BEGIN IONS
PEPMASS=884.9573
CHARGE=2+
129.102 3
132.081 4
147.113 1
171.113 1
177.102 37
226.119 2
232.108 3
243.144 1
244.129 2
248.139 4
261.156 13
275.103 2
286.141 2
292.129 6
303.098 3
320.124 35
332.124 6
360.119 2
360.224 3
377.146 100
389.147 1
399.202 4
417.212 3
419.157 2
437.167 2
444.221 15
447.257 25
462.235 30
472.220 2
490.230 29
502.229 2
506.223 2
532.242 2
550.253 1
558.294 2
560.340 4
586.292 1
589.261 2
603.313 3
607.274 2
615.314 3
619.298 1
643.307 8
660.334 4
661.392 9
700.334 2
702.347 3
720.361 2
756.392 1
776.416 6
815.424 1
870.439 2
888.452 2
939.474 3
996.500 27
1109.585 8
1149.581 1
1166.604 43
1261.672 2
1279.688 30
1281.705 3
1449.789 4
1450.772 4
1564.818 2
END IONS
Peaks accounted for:
mz,ion
129.102,y1-H2O
147.113,y1
171.113,GI internal
177.102,a1
243.144,y2-H2O
244.129,y2-NH3
261.156,y2
286.141,DGI internal
292.129,a2
320.124,b2
360.224,y3
377.146,b3
437.167,GYDT internal
447.257,y4
462.235,a4
472.220,b4-H2O
490.230,b4
560.340,y5
603.313,b5
660.334,b6
661.392,y6
776.416,y7
939.474,y8
996.500,y9
1109.585,y10
1149.581,y11-NH3
1166.604,y11
1261.672,y12-H2O
1279.688,y12
1449.789,y14
1564.818,y15
Match: [Carbamidomethyl]-FDGILGLGYDTISVNK
Assignment confidence: more likely than not, 70%
Other possibilities: FD[Carbamidomethyl]GILGLGYDTISVNK [less likely, 5%]
Precursor neutral mass: 1767.900 Da

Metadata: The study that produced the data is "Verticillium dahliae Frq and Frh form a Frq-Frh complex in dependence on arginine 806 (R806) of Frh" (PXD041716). Organism(s): Verticillium dahliae JR2. Recorded for this sample: strain: JR2; material: mycelium; medium: simulated xylem medium; time: 2 days; extract: GFP pull-down eluate. Enzyme used for proteolysis: trypsin. The measurements were made on Q Exactive HF. Note that fragments of known charge are reported as if singly charged.